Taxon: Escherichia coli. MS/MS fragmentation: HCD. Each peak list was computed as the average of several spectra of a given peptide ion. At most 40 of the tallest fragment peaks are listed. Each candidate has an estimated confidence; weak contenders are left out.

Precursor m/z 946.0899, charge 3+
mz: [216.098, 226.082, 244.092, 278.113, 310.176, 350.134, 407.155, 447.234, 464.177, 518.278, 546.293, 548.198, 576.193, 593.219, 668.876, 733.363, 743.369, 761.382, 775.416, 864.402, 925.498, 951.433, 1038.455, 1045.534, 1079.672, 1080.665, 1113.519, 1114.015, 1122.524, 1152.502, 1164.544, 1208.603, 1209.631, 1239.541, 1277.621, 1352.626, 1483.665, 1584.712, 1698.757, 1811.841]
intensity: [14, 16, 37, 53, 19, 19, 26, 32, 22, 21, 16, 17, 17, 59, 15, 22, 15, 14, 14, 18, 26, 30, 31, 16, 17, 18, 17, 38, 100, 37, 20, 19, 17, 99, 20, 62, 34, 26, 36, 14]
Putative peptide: ADYNEPTSFLNTMLSNSSMNTAHYK
Confidence: high, 99%
PTMs: none
Formula: C121H182N32O43S2
Bond coverage: 15 of 24
Stretches of unproven order: A1-Y3, P6-F9, N16-S17, N20-A22, Y24-K25
Assigned peaks: 216.10 int(NT); 226.08 int(NE-H2O); 244.09 int(NE); 278.11 int(YN); 310.18 y2; 350.13 b3; 407.16 int(YNE); 447.23 y3; 464.18 b4; 546.29 int(PTSFL); 576.19 b5-NH3; 593.22 b5; 733.36 y6; 864.40 y7; 951.43 y8; 1113.52 y20-H2O++; 1114.02 y20-NH3++; 1122.52 y20++; 1152.50 y10; 1239.54 y11; 1352.63 y12; 1483.67 y13; 1584.71 y14; 1698.76 y15; 1811.84 y16